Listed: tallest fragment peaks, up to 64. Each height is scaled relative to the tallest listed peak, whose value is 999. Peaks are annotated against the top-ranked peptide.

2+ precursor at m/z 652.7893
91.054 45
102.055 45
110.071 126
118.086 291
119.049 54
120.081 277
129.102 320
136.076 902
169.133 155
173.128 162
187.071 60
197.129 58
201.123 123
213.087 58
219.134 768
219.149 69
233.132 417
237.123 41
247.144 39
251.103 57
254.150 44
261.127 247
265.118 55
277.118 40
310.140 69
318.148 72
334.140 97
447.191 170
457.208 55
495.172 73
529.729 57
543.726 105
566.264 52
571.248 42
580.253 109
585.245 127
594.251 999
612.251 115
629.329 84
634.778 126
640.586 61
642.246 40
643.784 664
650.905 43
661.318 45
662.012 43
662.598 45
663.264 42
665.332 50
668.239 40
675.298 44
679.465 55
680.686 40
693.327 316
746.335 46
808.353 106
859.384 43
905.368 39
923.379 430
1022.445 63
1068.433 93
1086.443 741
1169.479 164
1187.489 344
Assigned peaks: 118.086 -> y1, 219.134 -> y2, 612.251 -> y5, 261.127 -> b2, 318.148 -> b3, 447.191 -> b4, 693.327 -> b6, 808.353 -> b7, 923.379 -> b8, 1086.443 -> b9, 1187.489 -> b10, 201.123 -> y2-H2O, 197.129 -> b2-CH4SO, 254.150 -> b3-CH4SO, 629.329 -> b6-CH4SO, 859.384 -> b8-CH4SO, 905.368 -> b8-H2O, 1022.445 -> b9-CH4SO, 1068.433 -> b9-H2O, 1169.479 -> b10-H2O, 233.132 -> a2, 665.332 -> a6, 643.784 -> parent-H2O(2+), 187.071 -> GE internal, 219.149 -> FV-CO internal, 237.123 -> YT-CO internal, 247.144 -> FV internal, 265.118 -> YT internal, 277.118 -> EF internal, 334.140 -> GEF internal, 495.172 -> DDYT internal, 102.055 -> imm(E), 120.081 -> imm(F), 136.076 -> imm(Y)
Candidates: {"M[+15.9949]LGEFVDDYTV": "99%"}
Chemical formula: C58H85N11O21S
Bond coverage: 8 of 10
Protein match: 26S proteasome non-ATPase regulatory subunit 14 (PSMD14, O00487)
Measured neutral mass: 1303.564 Da

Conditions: The sample was sourced from Homo sapiens. Proteolytic digestion was not part of the sample preparation. Which instrument and fragmentation? Orbitrap Fusion and HCD.